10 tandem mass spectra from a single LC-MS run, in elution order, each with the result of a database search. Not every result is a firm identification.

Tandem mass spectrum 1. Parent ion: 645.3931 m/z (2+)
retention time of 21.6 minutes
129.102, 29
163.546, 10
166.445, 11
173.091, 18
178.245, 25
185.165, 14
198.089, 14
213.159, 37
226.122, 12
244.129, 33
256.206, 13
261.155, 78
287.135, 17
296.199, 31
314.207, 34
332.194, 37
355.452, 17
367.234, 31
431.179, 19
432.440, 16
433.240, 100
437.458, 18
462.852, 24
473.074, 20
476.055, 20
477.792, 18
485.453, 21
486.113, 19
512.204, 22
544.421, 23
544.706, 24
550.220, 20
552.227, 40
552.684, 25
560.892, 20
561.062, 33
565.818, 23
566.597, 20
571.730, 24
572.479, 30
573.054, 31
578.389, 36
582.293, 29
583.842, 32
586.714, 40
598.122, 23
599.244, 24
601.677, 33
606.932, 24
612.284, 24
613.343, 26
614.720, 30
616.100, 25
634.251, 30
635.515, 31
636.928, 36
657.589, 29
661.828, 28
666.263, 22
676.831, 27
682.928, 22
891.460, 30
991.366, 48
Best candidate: not identified

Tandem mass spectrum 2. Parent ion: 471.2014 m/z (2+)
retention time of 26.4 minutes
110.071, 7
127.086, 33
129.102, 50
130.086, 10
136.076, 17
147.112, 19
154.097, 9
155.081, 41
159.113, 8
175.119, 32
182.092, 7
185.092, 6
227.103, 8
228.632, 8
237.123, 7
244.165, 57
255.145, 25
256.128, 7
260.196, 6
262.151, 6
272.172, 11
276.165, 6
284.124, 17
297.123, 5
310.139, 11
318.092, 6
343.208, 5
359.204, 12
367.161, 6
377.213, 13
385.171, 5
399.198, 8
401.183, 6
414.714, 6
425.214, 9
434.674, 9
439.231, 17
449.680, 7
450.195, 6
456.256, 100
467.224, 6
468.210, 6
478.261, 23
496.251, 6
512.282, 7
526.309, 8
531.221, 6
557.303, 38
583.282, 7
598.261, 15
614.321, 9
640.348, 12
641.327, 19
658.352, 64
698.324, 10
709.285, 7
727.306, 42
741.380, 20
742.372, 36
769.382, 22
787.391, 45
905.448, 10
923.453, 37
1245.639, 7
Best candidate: ENDSAYSR
Chance of being right: 0.90
Next best: none found
Calculated monoisotopic mass: 940.3886 Da
Ion assignments: 175.119 y(1), 136.076 imm(Y), 425.214 y(3), 583.282 y(5), 262.151 y(2), 496.251 y(4)
Apparently also in the isolation window: QATYTTTR (2+), giving 276.165 y(2), 377.213 y(3), 478.261 y(4), 641.327 y(5), 742.372 y(6)

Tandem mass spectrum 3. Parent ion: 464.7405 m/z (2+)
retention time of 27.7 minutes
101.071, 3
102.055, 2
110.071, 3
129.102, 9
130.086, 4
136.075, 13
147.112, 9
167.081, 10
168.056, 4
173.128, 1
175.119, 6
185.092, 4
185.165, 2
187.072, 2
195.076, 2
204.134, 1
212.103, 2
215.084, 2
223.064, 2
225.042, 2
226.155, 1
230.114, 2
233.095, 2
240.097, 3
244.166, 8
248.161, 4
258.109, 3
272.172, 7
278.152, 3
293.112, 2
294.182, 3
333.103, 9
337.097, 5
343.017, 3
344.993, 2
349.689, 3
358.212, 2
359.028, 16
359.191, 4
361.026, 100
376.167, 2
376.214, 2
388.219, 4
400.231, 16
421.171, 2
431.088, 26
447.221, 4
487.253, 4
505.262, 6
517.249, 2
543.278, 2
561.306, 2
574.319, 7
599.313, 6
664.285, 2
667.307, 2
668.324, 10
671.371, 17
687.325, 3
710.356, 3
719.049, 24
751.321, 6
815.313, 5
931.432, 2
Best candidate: QEIQADPK
Chance of being right: 0.40
Next best: none found
Ion assignments: 671.371 y(6), 129.102 y(1)-H2O, 147.112 y(1), 244.166 y(2), 359.191 y(3), 130.086 y(1)-NH3, 101.071 a(1), 240.097 b(2)-H2O, 258.109 b(2), 667.307 b(6)-H2O, 102.055 imm(E), 230.114 a(2), 226.155 y(2)-H2O

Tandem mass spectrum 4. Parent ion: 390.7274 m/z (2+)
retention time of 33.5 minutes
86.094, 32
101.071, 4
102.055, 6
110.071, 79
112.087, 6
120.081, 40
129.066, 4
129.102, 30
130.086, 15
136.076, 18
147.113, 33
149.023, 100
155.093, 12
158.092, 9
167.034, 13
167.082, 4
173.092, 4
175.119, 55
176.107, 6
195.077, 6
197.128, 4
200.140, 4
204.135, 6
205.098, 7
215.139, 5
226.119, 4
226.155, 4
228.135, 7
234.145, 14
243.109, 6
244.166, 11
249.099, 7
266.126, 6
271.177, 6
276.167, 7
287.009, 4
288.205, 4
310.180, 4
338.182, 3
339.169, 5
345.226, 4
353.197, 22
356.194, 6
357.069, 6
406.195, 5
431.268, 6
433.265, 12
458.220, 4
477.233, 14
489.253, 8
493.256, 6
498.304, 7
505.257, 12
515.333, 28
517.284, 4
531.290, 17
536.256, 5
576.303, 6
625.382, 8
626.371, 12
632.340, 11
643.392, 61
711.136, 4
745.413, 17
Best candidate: unassigned

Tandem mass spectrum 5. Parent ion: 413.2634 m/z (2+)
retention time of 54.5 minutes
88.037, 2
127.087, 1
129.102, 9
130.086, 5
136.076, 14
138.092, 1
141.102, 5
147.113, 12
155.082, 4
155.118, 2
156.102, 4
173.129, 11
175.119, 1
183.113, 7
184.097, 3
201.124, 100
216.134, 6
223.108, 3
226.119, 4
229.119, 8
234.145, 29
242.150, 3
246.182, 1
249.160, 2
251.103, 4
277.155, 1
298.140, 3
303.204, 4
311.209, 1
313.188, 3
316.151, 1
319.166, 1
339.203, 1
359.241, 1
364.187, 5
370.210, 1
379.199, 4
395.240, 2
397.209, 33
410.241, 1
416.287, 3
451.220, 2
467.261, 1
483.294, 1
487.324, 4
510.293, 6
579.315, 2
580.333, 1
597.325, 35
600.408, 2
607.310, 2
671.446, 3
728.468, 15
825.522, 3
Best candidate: PGAIALGVK
Chance of being right: 0.90
Next best: none found
Calculated monoisotopic mass: 824.5120 Da
Ion assignments: 728.468 y(8), 147.113 y(1), 129.102 y(1)-H2O, 130.086 y(1)-NH3, 226.119 b(3), 303.204 y(3), 487.324 y(5), 155.082 b(2), 825.522 precursor, 416.287 y(4), 671.446 y(7), 600.408 y(6), 410.241 b(5), 311.209 a(4), 127.087 a(2), 339.203 b(4), 246.182 y(2)

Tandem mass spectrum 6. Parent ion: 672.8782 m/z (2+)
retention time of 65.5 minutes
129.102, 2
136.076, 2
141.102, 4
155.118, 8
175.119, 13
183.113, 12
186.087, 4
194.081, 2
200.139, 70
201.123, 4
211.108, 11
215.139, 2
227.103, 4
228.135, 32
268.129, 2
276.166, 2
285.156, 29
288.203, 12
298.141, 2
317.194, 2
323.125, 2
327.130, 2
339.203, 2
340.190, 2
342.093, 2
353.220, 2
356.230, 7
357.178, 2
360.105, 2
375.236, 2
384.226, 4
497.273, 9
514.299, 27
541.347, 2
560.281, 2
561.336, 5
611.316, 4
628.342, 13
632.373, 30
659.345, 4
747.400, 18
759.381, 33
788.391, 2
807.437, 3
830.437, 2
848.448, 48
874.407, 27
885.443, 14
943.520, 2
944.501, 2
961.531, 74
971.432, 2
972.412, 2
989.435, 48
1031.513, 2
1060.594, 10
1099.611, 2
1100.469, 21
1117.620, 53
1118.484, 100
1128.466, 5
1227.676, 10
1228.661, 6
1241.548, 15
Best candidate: unidentified
Part of the spectrum fits: NIEDDMNPELR (2+), giving 175.119 y(1), 228.135 b(2), 288.203 y(2), 357.178 b(3), 514.299 y(4), 628.342 y(5), 759.381 y(6), 874.407 y(7), 989.435 y(8), 1118.484 y(9)

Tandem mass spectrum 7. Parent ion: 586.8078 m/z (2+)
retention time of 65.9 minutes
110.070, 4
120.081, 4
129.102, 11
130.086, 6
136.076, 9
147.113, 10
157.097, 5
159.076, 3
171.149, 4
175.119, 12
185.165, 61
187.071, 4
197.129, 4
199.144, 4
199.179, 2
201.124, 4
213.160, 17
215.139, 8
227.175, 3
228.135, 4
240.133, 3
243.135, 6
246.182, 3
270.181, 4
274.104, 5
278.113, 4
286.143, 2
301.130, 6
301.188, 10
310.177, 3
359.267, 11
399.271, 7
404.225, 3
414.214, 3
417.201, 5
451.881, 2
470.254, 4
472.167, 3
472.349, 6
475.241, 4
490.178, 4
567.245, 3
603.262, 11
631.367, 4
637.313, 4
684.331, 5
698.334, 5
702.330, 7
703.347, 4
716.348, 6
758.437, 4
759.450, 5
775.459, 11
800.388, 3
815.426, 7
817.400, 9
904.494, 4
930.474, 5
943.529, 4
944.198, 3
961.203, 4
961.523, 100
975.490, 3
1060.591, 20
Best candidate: ELLNDLYHR
Chance of being right: 0.45
Next best: none found
Ion assignments: 175.119 y(1), 136.076 imm(Y), 817.400 y(6), 215.139 a(2), 243.135 b(2), 930.474 y(7), 470.254 b(4), 110.070 imm(H), 703.347 y(5), 475.241 y(3)
Apparently also in the isolation window: IVGESSEILVK (2+), giving 147.113 y(1), 213.160 b(2), 246.182 y(2), 270.181 b(3), 359.267 y(3), 472.349 y(4), 702.330 b(7), 775.459 y(7), 904.494 y(8), 961.523 y(9), 1060.591 y(10)

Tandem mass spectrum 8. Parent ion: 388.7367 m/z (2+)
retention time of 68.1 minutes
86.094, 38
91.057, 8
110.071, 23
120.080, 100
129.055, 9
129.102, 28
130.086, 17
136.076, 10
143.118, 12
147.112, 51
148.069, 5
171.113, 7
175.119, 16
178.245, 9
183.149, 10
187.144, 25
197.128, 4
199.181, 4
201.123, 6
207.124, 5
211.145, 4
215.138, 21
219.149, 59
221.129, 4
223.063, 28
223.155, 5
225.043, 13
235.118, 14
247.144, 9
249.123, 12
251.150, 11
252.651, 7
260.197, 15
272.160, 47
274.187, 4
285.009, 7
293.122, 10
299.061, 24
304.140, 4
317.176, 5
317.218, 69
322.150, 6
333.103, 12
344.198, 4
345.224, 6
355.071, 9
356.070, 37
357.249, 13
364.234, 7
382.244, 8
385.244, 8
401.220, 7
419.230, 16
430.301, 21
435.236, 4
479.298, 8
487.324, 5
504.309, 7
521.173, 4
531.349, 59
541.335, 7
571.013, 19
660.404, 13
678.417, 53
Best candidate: no confident match

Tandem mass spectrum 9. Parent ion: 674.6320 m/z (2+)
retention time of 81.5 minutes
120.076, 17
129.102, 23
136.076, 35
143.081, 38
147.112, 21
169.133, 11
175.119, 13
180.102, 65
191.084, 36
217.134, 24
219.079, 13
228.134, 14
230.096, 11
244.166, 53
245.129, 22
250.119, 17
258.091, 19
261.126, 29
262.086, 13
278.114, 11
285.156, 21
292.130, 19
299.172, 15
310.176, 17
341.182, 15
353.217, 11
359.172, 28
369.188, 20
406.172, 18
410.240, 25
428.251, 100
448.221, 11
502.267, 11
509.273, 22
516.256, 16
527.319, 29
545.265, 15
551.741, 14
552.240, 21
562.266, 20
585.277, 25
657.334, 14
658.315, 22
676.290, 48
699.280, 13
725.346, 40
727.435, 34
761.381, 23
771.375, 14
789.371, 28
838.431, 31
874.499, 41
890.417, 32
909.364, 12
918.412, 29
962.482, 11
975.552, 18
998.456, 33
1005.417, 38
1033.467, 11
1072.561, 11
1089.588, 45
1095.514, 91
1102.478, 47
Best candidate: none found
Part of the spectrum fits: IM(ox)NTFSIVPSPK (2+), giving 147.112 y(1), 244.166 y(2), 261.126 b(2), 428.251 y(4), 527.319 y(5), 727.435 y(7), 874.499 y(8), 975.552 y(9), 1089.588 y(10)

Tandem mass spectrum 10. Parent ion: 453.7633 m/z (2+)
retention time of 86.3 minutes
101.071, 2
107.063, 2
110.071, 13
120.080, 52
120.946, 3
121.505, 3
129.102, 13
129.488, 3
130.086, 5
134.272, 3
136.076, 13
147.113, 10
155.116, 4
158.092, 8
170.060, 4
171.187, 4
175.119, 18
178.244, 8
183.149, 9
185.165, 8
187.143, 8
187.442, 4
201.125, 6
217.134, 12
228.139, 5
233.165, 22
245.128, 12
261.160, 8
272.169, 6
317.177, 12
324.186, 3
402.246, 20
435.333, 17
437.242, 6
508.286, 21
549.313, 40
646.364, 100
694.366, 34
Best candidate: FLPFLNR
Chance of being right: 0.30
Next best: FLPFINR - 0.30
Ion assignments under the best match: 646.364 y(5), 120.080 imm(F), 549.313 y(4), 233.165 a(2), 402.246 y(3), 175.119 y(1), 217.134 internal-PF-CO, 245.128 internal-PF, 261.160 b(2), 158.092 y(1)-NH3

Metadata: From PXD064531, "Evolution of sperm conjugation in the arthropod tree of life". Recorded for this sample: organism: Cuerna striata; material: spermatostyles (pooled from several males); extract: SDS-PAGE gel slice, in-gel tryptic digest; fraction: gel slice 3. Protein digestion was performed with trypsin. Measured on Orbitrap Fusion Lumos.